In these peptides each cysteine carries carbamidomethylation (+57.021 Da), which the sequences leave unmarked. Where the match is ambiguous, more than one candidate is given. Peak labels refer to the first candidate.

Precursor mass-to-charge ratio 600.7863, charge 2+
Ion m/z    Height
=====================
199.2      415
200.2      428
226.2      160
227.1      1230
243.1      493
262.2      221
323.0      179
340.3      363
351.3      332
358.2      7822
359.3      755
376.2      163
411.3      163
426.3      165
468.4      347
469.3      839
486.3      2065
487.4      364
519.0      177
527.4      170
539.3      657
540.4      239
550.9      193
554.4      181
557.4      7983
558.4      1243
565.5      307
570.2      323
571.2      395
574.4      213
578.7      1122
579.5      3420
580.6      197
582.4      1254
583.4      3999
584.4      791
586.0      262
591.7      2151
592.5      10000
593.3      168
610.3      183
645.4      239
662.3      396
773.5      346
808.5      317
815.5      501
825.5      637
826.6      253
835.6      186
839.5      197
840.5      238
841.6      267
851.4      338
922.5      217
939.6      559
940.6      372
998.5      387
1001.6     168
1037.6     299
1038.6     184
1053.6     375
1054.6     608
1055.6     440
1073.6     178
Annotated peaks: 262.2 (y2), 376.2 (y3), 539.3 (y4), 773.5 (y6), 200.2 (b1), 662.3 (b5), 825.5 (b6), 939.6 (b7), 1054.6 (b8), 358.2 (y3-H2O), 411.3 (b3-NH3), 574.4 (b4-NH3), 645.4 (b5-NH3), 808.5 (b6-NH3), 922.5 (b7-NH3), 1037.6 (b8-NH3), 591.7 (parent-H2O^2), 540.4 (y4 13C), 826.6 (b6 13C), 940.6 (b7 13C), 1038.6 (b8-NH3 13C), 1055.6 (b8 13C)
Top hit: [Carbamyl]-RVEYAYNDK
Assignment confidence: moderate, 80%
Precursor neutral mass: 1199.558 Da

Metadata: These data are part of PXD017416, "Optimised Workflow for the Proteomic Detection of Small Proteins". Species sampled: Bacillus subtilis subsp. subtilis str. 168. Experimental condition: strain: 168 trp+; material: cells; extract: Lys-C digest; method: LTQ Orbitrap Elite, CID. Fragmentation method: CID. MS2 resolution: low (0.5 m/z tolerance).